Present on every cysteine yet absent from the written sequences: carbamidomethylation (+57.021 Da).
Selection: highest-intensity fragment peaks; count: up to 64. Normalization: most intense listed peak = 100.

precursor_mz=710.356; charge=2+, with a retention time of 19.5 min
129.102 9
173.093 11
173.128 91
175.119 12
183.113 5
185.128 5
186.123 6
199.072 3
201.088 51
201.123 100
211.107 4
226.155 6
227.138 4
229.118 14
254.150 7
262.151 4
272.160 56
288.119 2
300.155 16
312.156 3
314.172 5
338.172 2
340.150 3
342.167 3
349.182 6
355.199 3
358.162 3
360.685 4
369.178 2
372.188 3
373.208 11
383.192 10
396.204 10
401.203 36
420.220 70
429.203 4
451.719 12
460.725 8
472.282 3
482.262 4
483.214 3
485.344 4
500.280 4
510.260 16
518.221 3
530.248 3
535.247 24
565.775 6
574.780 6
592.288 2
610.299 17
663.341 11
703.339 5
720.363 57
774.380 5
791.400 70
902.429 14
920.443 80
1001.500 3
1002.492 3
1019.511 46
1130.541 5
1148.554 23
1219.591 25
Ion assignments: y1 +R at 175.119, y2 +S at 262.151, y3 +S at 349.182, y4 +A at 420.220, y5 +D at 535.247, y6 +K at 663.341, y7 +G at 720.363, y7^2 at 360.685, y8 +A at 791.400, y8^2 at 396.204, y9 +E at 920.443, y9^2 at 460.725, y10 +V at 1019.511, y10^2 at 510.260, y11 +E at 1148.554, y11^2 at 574.780, y12 +A at 1219.591, y12^2 at 610.299, b2 +SL at 201.123, b3 +A at 272.160, b4 +E at 401.203, y5-NH3 at 518.221, y7-NH3 at 703.339, y8-NH3 at 774.380, y9-H2O at 902.429, y9-H2O^2 at 451.719, y10-H2O at 1001.500, y10-NH3 at 1002.492, y11-H2O at 1130.541, y11-H2O^2 at 565.775, b2-H2O at 183.113, b3-H2O at 254.150, b4-H2O at 383.192, b5-H2O at 482.262, a2 at 173.128, a4 at 373.208, internal-AE-CO at 173.093, internal-LA at 185.128, internal-GK at 186.123, internal-AE at 201.088, internal-EV-H2O at 211.107, internal-EV at 229.118, internal-AEV at 300.155, internal-LAE at 314.172, internal-EVE-H2O at 340.150, internal-EVE at 358.162, internal-AGKD at 372.188
Peptide call: SLAEVEAGKDASSR
Probability: 0.99
PTMs: none
Chemical formula: C57H98N18O24
Matched intensity: 94%
Bond coverage: 12 of 13
Measured neutral mass: 1418.697 Da

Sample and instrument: Sample conditions: run type: standard. The experiment used HCD for fragmentation. The sample consists of synthetic peptides.